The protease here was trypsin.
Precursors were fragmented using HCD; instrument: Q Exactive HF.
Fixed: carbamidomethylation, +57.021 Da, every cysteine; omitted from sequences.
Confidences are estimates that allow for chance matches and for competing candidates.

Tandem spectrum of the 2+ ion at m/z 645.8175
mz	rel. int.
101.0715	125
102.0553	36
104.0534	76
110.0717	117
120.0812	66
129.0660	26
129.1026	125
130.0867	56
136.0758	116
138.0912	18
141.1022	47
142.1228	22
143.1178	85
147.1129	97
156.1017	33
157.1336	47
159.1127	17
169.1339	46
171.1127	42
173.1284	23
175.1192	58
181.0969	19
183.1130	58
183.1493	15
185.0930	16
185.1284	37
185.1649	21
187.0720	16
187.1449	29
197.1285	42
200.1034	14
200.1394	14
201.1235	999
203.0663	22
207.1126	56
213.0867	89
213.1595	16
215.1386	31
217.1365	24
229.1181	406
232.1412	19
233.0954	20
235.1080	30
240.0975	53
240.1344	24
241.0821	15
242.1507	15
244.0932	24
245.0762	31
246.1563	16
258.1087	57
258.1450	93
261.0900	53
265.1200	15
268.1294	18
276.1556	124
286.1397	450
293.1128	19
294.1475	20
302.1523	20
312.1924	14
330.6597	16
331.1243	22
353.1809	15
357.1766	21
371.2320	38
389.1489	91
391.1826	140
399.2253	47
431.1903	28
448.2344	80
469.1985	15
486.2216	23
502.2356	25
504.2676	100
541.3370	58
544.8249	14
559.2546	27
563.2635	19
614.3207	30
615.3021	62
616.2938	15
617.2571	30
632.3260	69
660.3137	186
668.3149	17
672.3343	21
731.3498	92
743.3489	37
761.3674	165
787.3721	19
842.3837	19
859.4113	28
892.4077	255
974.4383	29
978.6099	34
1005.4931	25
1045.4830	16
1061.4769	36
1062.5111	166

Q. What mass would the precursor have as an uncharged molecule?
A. 1289.620 Da, the result of (m/z minus 1.00728) times 2.

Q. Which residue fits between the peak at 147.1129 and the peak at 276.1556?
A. gap=129.0427; residue=glutamate (E); residue mass=129.0426

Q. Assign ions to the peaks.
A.
- 147.1129: y(1)+ +K
- 276.1556: y(2)+ +E
- 391.1826: y(3)+ +D
- 504.2676: y(4)+ +I
- 632.3260: y(5)+ +Q
- 761.3674: y(6)+ +E
- 892.4077: y(7)+ +M
- 1005.4931: y(8)+ +L
- 1062.5111: y(9)+ +G
- 229.1181: b(2)+ +DL
- 286.1397: b(3)+ +G
- 399.2253: b(4)+ +L
- 787.3721: b(7)+ +MEQ
- 129.1026: y(1)-H2O+
- 130.0867: y(1)-NH3+
- 614.3207: y(5)-H2O+
- 615.3021: y(5)-NH3+
- 1045.4830: y(9)-NH3+
- 268.1294: b(3)-H2O+
- 201.1235: a(2)+
- 258.1450: a(3)+
- 371.2320: a(4)+
- 143.1178: int(LG-CO)
- 171.1127: int(LG)
- 233.0954: int(ME-CO)
- 240.0975: int(EQ-H2O)
- 242.1507: int(QI)
- 245.0762: int(DE)
- 258.1087: int(EQ)
- 261.0900: int(ME)
- 302.1523: int(GLM)
- 357.1766: int(QID)
- 389.1489: int(MEQ)
- 486.2216: int(EQID)
- 502.2356: int(LMEQ)
- 101.0715: Q immonium
- 102.0553: E immonium
- 104.0534: M immonium

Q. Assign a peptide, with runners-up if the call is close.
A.
- DLGLMEQIDEK: high, 99%